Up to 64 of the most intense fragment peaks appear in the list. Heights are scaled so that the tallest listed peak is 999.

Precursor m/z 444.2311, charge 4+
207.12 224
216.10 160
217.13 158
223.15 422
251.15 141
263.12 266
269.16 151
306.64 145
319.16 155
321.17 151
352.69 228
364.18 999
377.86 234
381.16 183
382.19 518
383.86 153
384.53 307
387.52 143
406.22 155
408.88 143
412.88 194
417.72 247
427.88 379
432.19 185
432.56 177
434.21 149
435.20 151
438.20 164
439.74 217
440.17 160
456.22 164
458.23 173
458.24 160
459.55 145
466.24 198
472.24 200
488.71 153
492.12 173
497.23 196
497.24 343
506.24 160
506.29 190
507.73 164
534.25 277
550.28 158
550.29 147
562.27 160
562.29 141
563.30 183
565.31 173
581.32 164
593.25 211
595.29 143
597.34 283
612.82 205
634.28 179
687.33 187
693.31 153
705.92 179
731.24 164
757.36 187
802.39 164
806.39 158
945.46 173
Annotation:
| m/z | ion |
|---|---|
| 597.34 | y5 |
| 612.82 | y10++ |
| 408.88 | y10+++ |
| 432.56 | y11+++ +A |
| 251.15 | b2 +HI |
| 382.19 | b3 +M |
| 550.28 | b5 +PA |
| 687.33 | b6 +H |
| 472.24 | b8++ +QQ |
| 364.18 | b3-H2O |
| 223.15 | a2 |
| 466.24 | internal-HSQL |
| 562.27 | internal-PAHQQ |
| 563.30 | internal-PHSQL |
Peptide call: HIMPAHQQPHSQLLH - secure
Modified residues: none
Molecular formula: C78H120N26O20S
Mass error: +3.4 ppm
Share of listed intensity explained: 30%
Bond coverage: 7 of 14
Protein: Ubiquitin-associated protein 2 (Ubap2, Q91VX2)
Taxon: Mus musculus
Order taken from the database: H1-I2, P9-H10, S11-H15

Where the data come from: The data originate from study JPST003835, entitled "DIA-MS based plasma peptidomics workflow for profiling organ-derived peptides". The sample was prepared from Mus musculus. Conditions of this sample: material: kidney; extract: endogenous peptide extract. The spectra come from peptides that were not subjected to protease digestion. Acquisition instrument: timsTOF HT.